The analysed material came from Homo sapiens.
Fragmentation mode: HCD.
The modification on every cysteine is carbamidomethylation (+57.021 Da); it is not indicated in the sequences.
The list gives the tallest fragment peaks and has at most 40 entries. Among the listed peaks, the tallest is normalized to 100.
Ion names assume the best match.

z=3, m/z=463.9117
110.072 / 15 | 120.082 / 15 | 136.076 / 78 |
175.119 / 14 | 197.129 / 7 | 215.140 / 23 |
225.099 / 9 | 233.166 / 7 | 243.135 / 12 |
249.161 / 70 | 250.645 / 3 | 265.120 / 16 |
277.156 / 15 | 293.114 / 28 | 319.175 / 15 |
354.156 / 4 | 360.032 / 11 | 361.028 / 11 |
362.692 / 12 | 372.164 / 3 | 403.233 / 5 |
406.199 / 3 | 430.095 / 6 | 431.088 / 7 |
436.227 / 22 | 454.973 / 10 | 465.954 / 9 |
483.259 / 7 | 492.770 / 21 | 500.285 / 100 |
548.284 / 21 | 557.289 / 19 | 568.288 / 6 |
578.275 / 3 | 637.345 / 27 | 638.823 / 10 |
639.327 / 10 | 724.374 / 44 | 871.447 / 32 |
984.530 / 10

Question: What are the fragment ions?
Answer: Imm-H at 110.07; Imm-F at 120.08; Imm-Y at 136.08; y1 at 175.12; internal-PV at 197.13; internal-EL-CO at 215.14; internal-SH at 225.10; internal-EL at 243.14; a2 at 249.16; y4^2 at 250.65; internal-YE-CO at 265.12; b2 at 277.16; internal-YE at 293.11; y5^2 at 319.18; y6^2 at 362.69; y3 at 403.23; b3 at 406.20; y7^2 at 436.23; y4-NH3 at 483.26; y8^2 at 492.77; y4 at 500.29; y9-H2O^2 at 548.28; y9^2 at 557.29; y5 at 637.35; y10^2 at 638.82; y10^2+i at 639.33; y6 at 724.37; y7 at 871.45; y8 at 984.53

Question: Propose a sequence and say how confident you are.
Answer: LYELFSHPVER [99%]

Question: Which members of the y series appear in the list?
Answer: y1, y3, y4, y5, y6, y7, y8, y9 and y10.

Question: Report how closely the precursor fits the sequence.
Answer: Theoretical m/z = 463.9102, thus error = +3.2 ppm.

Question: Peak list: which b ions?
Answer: b2 and b3.